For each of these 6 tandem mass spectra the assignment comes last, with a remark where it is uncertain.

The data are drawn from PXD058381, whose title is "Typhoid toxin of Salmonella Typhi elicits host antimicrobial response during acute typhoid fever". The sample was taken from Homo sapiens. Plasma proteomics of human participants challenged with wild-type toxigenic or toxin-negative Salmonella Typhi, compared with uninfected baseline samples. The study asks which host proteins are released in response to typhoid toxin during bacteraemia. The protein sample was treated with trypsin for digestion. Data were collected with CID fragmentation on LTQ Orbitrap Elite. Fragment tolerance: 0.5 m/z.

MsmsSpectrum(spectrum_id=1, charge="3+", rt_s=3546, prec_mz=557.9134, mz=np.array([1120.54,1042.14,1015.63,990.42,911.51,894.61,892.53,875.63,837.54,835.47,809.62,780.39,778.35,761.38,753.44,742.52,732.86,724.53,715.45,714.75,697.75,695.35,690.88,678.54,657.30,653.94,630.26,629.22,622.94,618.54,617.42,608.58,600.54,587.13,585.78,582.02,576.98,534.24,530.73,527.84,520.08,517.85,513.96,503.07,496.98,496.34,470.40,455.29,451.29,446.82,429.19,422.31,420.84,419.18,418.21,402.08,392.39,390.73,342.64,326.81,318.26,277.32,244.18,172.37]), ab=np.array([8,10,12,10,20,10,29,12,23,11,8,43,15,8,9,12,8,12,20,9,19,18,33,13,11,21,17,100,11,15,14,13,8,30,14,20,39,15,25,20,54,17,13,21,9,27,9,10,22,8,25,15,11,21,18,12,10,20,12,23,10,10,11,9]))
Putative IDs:
- C(cam)VLFPYGGC(cam)QGN(deam)GNK (prob. 0.90)
- C(cam)VLFPYGGC(cam)Q(deam)GNGNK (prob. 0.05)
The peaks do not settle the modification site.
Peak identities (top candidate): 520.08 [b4], 780.39 [b6], 576.98 [y11++], 892.53 [y9], 837.54 [b7], 419.18 [b7++], 527.84 [b9++], 418.21 [y8++], 778.35 [y7], 618.54 [y6], 617.42 [b5], 244.18 [y2-NH3], 835.47 [y8], 894.61 [b8], 318.26 [y3], 761.38 [y7-NH3], 809.62 [a7], 446.82 [y9++]

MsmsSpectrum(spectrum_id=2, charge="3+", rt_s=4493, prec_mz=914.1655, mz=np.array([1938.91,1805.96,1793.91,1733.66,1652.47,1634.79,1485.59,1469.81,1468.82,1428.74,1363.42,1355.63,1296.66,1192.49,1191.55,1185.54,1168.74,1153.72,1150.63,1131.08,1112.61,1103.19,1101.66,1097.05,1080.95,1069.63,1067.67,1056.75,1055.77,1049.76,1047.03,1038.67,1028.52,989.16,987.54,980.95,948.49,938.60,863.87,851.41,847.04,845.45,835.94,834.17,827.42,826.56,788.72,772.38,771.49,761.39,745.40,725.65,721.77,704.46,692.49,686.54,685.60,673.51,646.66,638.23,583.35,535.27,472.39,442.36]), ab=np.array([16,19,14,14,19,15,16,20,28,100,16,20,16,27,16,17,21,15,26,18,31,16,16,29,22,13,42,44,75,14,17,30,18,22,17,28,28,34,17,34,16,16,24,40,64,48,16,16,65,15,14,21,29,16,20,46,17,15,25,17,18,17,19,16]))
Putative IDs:
- KTQILVGVNKDEGTAFLVYGAPGFSK via the M+1 peak (prob. 0.85)
Peak identities: 826.56 [y8], 686.54 [y20+++], 1067.67 [b20++], 851.41 [b16++], 1038.67 [y10], 948.49 [b18-H2O++], 1168.74 [a11 or y11-NH3], 1185.54 [y11], 535.27 [y5], 1191.55 [y23++], 1103.19 [b21++], 1069.63 [y21-H2O++]

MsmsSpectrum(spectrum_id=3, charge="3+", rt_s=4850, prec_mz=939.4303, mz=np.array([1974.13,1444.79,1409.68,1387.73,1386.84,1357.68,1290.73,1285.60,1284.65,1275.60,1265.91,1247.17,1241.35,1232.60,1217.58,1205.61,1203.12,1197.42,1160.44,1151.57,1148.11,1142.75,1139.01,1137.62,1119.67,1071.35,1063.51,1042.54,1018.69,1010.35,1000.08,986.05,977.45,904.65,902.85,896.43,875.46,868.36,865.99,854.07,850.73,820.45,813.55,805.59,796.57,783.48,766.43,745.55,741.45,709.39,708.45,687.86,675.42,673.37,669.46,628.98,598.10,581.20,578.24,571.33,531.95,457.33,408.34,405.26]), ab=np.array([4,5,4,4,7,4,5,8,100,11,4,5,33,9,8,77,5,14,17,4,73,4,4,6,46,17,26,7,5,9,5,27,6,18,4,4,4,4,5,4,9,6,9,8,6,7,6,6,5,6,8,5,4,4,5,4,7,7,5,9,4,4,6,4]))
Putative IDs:
- KIGSGFLSGGGGTGSSGGSGSGGGGSGGGGGGGSSGR via the M+1 peak (prob. 0.30)
Peak identities: 1205.61 [b33++], 1148.11 [b31++], 1119.67 [b13], 1063.51 [y15], 904.65 [b10], 805.59 [y11], 820.45 [y23++], 1018.69 [b12], 875.46 [y12-NH3], 673.37 [y9-H2O]

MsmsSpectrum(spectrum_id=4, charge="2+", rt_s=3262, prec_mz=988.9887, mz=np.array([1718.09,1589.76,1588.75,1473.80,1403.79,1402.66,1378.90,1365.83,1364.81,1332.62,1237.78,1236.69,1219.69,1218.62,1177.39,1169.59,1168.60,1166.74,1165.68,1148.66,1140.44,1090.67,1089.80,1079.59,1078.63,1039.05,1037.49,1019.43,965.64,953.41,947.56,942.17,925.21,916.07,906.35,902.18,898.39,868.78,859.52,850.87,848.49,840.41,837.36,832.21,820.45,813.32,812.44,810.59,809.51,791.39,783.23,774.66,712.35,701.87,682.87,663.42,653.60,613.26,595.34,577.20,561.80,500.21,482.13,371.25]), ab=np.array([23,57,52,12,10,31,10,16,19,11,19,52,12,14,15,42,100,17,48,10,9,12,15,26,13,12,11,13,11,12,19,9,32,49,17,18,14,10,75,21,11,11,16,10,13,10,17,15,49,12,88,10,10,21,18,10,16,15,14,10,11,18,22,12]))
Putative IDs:
- EN(-nh3)ADSLQASLRPHADELK (prob. 0.70)
Peak identities: 1168.60 [b11], 783.23 [y14++], 859.52 [b16++], 1589.76 [b15 iso1], 1588.75 [b15], 1236.69 [y11], 916.07 [b17++], 809.51 [y7], 1165.68 [y10], 1169.59 [b11 iso1], 1402.66 [b13], 482.13 [b5-H2O], 701.87 [b13++], 947.56 [y8-H2O], 1364.81 [y12], 1237.78 [y11 iso1], 500.21 [b5], 682.87 [y12++], 1166.74 [y10 iso1], 812.44 [b8], 1365.83 [y12 iso1], 613.26 [b6], 810.59 [y7 iso1], 595.34 [b6-H2O], 1078.63 [y9], 1473.80 [b14], 791.39 [y7-H2O], 371.25 [y3-H2O], 965.64 [y8], 840.41 [y15++], 813.32 [b8 iso1], 1148.66 [y10-NH3], 712.35 [y6], 1403.79 [b13 iso1]

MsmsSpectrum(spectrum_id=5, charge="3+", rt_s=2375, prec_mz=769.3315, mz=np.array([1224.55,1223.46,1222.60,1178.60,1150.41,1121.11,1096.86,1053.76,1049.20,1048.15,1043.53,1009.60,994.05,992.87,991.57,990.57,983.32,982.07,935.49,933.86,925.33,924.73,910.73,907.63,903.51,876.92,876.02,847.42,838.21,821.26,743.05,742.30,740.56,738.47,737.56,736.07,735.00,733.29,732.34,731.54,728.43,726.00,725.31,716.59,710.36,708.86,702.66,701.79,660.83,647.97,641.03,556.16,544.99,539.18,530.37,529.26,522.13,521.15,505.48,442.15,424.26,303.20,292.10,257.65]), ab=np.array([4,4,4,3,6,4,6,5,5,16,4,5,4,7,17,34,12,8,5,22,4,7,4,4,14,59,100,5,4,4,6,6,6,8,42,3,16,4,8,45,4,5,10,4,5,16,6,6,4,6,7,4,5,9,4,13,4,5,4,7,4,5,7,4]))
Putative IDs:
- NPDNDPQGPW(ox)C(cam)YTTDPEKR (prob. 0.65)
- NPDNDPQGP(ox)WC(cam)YTTDPEKR (prob. 0.10)
The peaks do not settle the modification site.
Peak identities (top candidate): 876.02 [y14++], 990.57 [y16++], 933.86 [y15++], 735.00 [y11++], 1048.15 [y17++], 529.26 [y4], 539.18 [b5-NH3], 935.49 [b9], 1009.60 [y8], 303.20 [y2], 556.16 [b5], 530.37 [y4 iso1], 838.21 [b8]

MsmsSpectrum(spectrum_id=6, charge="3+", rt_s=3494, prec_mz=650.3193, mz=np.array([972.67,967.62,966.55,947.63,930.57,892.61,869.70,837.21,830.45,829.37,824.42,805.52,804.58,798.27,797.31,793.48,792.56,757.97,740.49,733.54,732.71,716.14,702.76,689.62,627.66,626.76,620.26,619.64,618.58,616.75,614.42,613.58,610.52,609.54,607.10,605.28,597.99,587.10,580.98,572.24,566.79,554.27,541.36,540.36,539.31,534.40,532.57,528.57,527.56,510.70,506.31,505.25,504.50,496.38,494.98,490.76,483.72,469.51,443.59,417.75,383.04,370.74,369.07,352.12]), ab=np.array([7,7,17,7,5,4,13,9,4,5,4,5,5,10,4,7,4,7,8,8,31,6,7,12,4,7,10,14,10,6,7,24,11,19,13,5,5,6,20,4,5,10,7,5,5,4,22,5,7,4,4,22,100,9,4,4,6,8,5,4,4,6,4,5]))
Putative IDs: no peptide assigned